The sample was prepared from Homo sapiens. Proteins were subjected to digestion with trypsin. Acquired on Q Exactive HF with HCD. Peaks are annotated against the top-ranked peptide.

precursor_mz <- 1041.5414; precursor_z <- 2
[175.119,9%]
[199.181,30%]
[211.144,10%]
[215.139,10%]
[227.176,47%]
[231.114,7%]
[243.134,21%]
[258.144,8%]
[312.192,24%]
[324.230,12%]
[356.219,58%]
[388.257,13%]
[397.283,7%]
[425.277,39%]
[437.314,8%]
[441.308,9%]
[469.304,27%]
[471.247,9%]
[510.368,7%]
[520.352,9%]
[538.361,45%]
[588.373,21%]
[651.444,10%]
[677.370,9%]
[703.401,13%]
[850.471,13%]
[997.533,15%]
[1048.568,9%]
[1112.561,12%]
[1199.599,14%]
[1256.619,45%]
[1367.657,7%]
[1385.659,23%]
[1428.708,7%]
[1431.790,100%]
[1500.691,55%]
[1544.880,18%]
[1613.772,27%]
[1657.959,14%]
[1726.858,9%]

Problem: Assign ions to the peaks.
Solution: 199.181 [a(2)], 215.139 [internal LE-CO], 227.176 [b(2)], 243.134 [internal LE], 258.144 [y(2)-NH3], 356.219 [b(3)], 388.257 [y(3)], 441.308 [a(4)], 469.304 [b(4)], 471.247 [internal ELLD], 588.373 [y(5)], 703.401 [y(6)], 850.471 [y(7)], 997.533 [y(8)], 1112.561 [y(9)], 1199.599 [y(10)], 1256.619 [y(11)], 1367.657 [y(12)-H2O], 1385.659 [y(12)], 1500.691 [y(13)], 1613.772 [y(14)], 1726.858 [y(15)]

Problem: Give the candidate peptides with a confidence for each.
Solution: LLELLDEGSDFFDSLLQK
ID confidence: 0.99

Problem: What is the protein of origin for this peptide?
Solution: Telomerase-binding protein EST1A (SMG6, Q86US8), residues 674 to 691.

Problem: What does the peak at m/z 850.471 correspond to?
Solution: For m/z 850.471, the assignment is y(7): the last 7 residues (FDSLLQK), charge 1+.

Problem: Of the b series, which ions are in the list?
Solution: b2, b3 and b4.